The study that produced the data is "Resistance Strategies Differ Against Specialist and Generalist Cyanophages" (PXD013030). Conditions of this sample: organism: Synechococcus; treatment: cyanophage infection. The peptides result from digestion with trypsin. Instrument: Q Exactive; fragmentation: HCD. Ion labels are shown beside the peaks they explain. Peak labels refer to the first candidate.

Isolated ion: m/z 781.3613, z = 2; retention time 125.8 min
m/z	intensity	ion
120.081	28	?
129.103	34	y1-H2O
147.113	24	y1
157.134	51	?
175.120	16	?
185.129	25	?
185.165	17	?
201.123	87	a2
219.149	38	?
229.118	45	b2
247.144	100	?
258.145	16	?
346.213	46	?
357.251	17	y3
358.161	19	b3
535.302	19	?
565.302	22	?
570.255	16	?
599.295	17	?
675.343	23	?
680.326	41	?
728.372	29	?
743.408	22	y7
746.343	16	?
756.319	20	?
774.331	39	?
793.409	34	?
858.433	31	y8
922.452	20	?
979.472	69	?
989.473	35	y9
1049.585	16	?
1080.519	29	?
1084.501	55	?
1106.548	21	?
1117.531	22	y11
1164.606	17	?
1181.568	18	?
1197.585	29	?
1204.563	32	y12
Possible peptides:
* DIESGAMDASNNPLK [secure]
Elemental formula: C63H104N18O26S
Bonds covered: 8 of 14
Order not fixed by the main ion series: D1-I2, G5-A6, A9-N12, P13-L14